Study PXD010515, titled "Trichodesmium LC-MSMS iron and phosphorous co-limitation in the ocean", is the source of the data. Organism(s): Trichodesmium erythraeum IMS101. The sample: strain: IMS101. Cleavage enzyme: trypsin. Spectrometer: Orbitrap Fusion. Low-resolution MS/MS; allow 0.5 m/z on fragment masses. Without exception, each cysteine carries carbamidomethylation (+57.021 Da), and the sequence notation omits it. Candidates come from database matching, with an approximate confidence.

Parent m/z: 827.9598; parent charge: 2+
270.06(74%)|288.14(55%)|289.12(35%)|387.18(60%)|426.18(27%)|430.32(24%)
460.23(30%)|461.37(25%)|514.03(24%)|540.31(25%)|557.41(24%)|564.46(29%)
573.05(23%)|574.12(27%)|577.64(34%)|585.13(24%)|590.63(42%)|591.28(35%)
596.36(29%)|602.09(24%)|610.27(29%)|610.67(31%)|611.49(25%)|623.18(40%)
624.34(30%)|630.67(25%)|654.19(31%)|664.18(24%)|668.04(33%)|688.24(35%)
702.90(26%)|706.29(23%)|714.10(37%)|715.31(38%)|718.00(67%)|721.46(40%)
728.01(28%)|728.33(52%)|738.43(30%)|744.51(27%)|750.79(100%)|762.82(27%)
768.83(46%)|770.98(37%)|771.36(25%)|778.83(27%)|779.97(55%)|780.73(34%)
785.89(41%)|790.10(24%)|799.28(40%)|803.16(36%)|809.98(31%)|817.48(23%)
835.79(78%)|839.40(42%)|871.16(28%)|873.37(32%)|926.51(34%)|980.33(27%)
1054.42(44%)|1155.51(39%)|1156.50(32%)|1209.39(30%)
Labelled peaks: y4 (426.18), y6 (596.36), y9 (839.40), y10 (926.51), y12 (1054.42), y13 (1155.51), b3 (288.14), b4 (387.18), b3-H2O (270.06), y13 isotope (1156.50)
Best hit: STVVITGASSGVGLHAAK (confidence 0.99)
PTMs: none | Molecular formula: C71H123N21O24 | Calculated monoisotopic mass: 1653.9050 Da | Precursor error: +0.0 ppm | Share of listed intensity explained: 19% | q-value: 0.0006 | Precursor neutral mass: 1653.905 Da